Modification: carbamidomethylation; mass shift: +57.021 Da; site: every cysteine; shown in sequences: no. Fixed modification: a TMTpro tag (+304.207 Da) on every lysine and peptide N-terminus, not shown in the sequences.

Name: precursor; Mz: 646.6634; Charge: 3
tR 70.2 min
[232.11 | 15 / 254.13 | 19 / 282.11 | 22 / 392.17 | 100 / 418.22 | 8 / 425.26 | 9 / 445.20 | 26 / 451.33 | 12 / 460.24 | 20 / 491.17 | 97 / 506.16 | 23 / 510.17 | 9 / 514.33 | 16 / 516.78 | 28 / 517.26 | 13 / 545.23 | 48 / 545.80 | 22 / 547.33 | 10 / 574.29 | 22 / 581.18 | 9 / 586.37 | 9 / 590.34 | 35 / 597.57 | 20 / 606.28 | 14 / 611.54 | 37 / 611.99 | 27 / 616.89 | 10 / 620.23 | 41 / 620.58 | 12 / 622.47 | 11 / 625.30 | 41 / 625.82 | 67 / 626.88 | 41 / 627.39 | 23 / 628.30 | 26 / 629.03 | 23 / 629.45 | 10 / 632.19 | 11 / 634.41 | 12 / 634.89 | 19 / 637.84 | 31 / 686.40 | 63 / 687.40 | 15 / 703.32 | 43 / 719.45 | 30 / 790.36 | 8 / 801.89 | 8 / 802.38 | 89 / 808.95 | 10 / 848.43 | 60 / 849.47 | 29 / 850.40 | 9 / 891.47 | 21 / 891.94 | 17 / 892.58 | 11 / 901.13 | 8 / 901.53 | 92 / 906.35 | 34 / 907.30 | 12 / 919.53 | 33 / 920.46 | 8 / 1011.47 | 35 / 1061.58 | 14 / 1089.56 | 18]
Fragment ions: b(6)-H2O at 901.53, y(6) at 686.40, b(8)++ at 545.23, y(8) at 906.35, b(6) at 919.53, b(7)++ at 516.78, b(8) at 1089.56, y(4) at 514.33, y(6) M+1 at 687.40, y(8) M+1 at 907.30, b(3)-H2O at 586.37, y(9)++ at 510.17, y(7)++ at 425.26, b(1) at 418.22, b(5) at 790.36, b(6) M+1 at 920.46
Shortlist: {"IADGEELGYGDPELR": "confident"}
Molecular formula: C78[13C]7H133N19[15N]2O30
Matched intensity: 24%
Backbone bonds with an ion: 7 of 14
Protein: biotin carboxylase (KY5_5057c, A0A291QF60)
Residues whose order the peaks leave open: A2-E5, G10-D11, P12-R15

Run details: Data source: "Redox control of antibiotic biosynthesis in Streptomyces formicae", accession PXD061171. The sample was taken from Streptomyces formicae. Recorded for this sample: material: whole-cell biomass; medium: SFM agar; time: 5 days growth. enzyme=trypsin. Precursors were fragmented using CID; instrument: Orbitrap Eclipse. Expect fragment mass errors of up to 0.5 m/z.